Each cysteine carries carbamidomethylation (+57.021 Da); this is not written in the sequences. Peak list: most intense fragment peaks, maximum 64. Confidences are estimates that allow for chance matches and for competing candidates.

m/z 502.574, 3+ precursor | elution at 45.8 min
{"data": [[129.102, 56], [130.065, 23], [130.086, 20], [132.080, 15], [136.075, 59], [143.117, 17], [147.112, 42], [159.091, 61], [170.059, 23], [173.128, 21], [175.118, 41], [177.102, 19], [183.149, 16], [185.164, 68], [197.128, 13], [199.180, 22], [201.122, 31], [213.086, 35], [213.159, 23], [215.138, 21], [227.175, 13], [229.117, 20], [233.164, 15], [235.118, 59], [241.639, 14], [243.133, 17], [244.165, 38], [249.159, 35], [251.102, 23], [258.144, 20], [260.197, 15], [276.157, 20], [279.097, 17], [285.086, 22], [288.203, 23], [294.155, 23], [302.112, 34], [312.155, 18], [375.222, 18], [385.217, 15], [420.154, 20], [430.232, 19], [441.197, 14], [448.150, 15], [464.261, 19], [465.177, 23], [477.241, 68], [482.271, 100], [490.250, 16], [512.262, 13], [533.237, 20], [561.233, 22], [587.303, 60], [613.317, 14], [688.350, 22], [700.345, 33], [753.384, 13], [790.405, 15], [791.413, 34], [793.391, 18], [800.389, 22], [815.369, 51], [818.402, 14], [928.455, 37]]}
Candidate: WDYILDSMPHTK (prob. 0.99)
Calculated monoisotopic mass: 1504.7021 Da
Intensity explained: 33%
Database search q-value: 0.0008
Measured neutral mass: 1504.700 Da
Stretches of unproven order: W1-D2, H10-T11
Assignments: y1 (147.112), y3 (385.217), y4 (482.271), y4^2+ (241.639), y5 (613.317), y6 (700.345), y7 (815.369), y8 (928.455), b2 (302.112), b3 (465.177), y1-H2O (129.102), y1-NH3 (130.086), y4-H2O (464.261), y9-H2O^2+ (512.262), imm. Y (136.075), imm. W (159.091)

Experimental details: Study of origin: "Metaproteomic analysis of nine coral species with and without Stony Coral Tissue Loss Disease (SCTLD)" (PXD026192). Coral skeleton with tissue was lysed in 5% SDS by brushing and tip sonication, then reduced (DTT), alkylated (CAA) and trypsin-digested on micro S-traps; label-free bottom-up LC-MS/MS on an Orbitrap Fusion Lumos. Sample details: organism: Dichocoenia stokesii; material: coral nubbin (tissue with skeleton). Digestion was done with trypsin. Note that the instrument was Orbitrap Fusion Lumos.